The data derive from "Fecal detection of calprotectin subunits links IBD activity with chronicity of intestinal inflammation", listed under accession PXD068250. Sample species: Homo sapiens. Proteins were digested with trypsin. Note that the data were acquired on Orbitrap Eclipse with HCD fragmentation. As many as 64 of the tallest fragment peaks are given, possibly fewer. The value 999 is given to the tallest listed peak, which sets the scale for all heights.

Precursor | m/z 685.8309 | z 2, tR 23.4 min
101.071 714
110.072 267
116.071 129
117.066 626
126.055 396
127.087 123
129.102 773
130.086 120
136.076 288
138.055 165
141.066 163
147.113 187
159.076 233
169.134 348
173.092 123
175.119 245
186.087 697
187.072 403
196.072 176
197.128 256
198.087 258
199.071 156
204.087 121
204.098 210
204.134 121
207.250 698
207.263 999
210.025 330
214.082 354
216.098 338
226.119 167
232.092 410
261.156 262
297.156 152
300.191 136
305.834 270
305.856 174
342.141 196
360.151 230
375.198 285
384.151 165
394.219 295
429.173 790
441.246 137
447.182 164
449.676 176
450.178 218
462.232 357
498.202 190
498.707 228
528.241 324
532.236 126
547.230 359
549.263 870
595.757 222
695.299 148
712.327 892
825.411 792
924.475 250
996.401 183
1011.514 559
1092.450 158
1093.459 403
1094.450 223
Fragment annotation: 147.11 = y1 +K | 261.16 = y2 +N | 375.20 = y3 +N | 462.23 = y4 +S | 549.26 = y5 +S | 712.33 = y6 +Y | 825.41 = y7 +L | 924.48 = y8 +V | 1011.51 = y9 +S | 232.09 = b2 +[Carbamidomethyl]-SS | 360.15 = b3 +Q | 447.18 = b4 +S | 129.10 = y1-H2O | 130.09 = y1-NH3 | 532.24 = y5-NH3 | 695.30 = y6-NH3 | 214.08 = b2-H2O | 342.14 = b3-H2O | 429.17 = b4-H2O | 528.24 = b5-H2O | 117.07 = a1 | 204.10 = a2 | 198.09 = internal-SQ-H2O | 216.10 = internal-SQ | 300.19 = internal-SVL | 101.07 = imm(Q) | 136.08 = imm(Y)
Top hit: [Carbamidomethyl]-SSQSVLYSSNNK
Confidence: 0.70
Other candidates: n/a
Measured neutral mass: 1369.647 Da